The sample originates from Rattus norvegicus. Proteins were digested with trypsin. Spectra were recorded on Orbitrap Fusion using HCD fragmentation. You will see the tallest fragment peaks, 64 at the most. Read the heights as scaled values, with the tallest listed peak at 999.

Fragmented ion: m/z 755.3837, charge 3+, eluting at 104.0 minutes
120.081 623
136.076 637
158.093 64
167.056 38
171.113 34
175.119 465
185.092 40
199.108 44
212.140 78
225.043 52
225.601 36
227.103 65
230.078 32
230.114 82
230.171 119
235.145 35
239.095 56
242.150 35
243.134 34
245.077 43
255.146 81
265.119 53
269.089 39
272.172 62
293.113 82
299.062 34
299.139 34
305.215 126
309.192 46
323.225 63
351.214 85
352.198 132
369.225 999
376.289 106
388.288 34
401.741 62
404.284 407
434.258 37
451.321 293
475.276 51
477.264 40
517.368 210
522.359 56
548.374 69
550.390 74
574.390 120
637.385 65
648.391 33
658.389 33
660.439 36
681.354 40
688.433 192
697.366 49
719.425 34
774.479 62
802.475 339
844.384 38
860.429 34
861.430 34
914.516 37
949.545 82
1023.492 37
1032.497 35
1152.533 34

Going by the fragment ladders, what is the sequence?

Given a precursor m/z of 755.3837 and a charge of 3+, the neutral mass equals 2263.129 Da.

y series, C-terminal residue first, counted from water plus a proton (19.018):
y1 175.119: +156.101 = R
y2 272.172: +97.053 = P
y3 369.225: +97.053 = P
y 697.366: +328.141 = a gap (residues unknown)
y 860.429: +163.063 = Y
y 1023.492: +163.063 = Y
y 1152.533: +129.041 = E
Delta (MH+ - last y): 1111.60 = a gap (residues unknown)

b series | from N-terminus | start H+ (1.007):
b1 404.284: +403.277 = V with the terminal +304.21
b2 517.368: +113.084 = L/I
b3 574.390: +57.022 = G
b4 688.433: +114.043 = N
b5 802.475: +114.042 = N
b6 949.545: +147.070 = F

Joining the ladders at b 949.545 and y 1152.533: 163.07 = Y

So far the sequence reads [TMTpro]-VLGNNFYEYY[328.141]PPR, with masses in place of the unread parts. Read L as L or I.

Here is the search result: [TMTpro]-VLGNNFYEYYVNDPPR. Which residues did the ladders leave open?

328.141 = VND (calculated 328.138)
Total: 2263.123 Da calculated, 2263.129 Da from the precursor.

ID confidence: 99%
Annotated peaks: y1 175.119 | y2 272.172 | y3 369.225 | y6 697.366 | y7 860.429 | y8 1023.492 | y9 1152.533 | b1 404.284 | b2 517.368 | b3 574.390 | b4 688.433 | b5 802.475 | b6 949.545 | y1-NH3 158.093 | y2-NH3 255.146 | y3-H2O 351.214 | y3-NH3 352.198 | a1 376.289 | a4 660.439 | a5 774.479 | LG internal 171.113 | ND internal 230.078 | YE-CO internal 265.119 | YE internal 293.113 | imm F 120.081 | imm Y 136.076 | tag ion 305.215 | y7 iso1 861.430